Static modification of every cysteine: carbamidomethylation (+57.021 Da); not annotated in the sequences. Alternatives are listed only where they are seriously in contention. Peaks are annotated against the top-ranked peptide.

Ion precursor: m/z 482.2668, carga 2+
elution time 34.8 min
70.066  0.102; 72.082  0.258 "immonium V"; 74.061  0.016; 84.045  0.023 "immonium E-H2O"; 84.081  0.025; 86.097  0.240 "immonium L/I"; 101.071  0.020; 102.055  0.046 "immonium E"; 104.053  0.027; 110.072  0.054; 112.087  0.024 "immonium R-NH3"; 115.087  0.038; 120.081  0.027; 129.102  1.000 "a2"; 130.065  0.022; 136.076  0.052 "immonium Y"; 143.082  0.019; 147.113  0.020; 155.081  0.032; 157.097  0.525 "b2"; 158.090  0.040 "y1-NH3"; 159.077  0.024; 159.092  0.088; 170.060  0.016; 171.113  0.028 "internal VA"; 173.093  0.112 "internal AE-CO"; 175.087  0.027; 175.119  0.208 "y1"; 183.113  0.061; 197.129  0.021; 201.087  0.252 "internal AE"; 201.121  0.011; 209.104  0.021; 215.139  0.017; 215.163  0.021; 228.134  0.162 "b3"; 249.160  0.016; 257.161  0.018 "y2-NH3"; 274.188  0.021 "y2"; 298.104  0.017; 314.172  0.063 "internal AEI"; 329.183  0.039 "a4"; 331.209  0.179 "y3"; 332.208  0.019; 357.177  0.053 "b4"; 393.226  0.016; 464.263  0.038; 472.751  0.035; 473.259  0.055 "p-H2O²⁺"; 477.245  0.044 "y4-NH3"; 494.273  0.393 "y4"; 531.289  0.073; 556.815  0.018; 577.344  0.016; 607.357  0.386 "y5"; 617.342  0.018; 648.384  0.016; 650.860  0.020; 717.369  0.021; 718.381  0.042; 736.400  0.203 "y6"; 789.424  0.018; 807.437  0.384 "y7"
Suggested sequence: GVAEIYGVR [high]
Formula: C43H70N12O13 | Calculated monoisotopic mass: 962.5185 Da | Mass error: +0.5 ppm | Protein match: NADH dehydrogenase (FRAAL6227, Q0RCH4) | Location: 368-376 | Species: Frankia alni
Probable co-eluting peptide: QGEALAAFR [z=2] - y3 393.23, y4 464.26, y5 577.34, y6 648.38

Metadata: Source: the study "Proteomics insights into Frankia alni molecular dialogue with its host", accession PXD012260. The sample analysed here came from Frankia alni ACN14a. The sample: strain: ACN14a. The enzyme used for digestion was trypsin. Run on Q Exactive.